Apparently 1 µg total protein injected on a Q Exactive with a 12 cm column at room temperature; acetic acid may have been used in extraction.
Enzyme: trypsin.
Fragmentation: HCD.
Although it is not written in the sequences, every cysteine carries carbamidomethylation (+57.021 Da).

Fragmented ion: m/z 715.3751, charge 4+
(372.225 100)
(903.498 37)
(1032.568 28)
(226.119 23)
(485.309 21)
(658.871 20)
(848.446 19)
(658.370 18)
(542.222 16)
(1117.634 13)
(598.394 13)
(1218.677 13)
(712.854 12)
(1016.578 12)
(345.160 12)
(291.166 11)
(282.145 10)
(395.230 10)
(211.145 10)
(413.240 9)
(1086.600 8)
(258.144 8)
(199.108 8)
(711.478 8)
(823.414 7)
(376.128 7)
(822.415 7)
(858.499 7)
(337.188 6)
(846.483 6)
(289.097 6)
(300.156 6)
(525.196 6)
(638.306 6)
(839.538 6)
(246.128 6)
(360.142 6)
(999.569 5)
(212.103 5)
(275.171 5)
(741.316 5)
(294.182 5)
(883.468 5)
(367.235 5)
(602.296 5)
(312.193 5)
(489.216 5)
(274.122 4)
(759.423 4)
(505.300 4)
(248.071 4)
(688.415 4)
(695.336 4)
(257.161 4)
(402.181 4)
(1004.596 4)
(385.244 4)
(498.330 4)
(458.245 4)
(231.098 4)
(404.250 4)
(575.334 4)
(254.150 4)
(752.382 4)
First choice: AICLLNHPIPNTNDAQSCQIIIPQK - confident
Calculated mass: 2857.4579 Da
Precursor error: +4.7 ppm
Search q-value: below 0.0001
Observed mass: 2857.471 Da
Residues whose order the peaks leave open: A1-C3, L5-I9, P10-Q16, Q24-K25
Labelled peaks:
y2 +QK: 275.171
y3 +P: 372.225
y4 +I: 485.309
y5 +I: 598.394
y6 +I: 711.478
y7 +Q: 839.538
y8 +C: 999.569
y9 +S: 1086.600
b3 +AIC: 345.160
b4 +L: 458.245
b9: 1032.568
y2-H2O: 257.161
y2-NH3: 258.144
internal QSC: 376.128
internal CQI: 402.181
internal SCQI: 489.216
internal PNTND: 542.222
Probable co-eluting peptide: IPTTIGMPLTISGK, charge 2, m/z 714.91; its peaks: b2 211.145, y3 291.166, b3 312.193, y4 404.250, b4 413.240, y5 505.300, y8 846.483, y9 903.498, y10 1016.578, y11 1117.634, y12 1218.677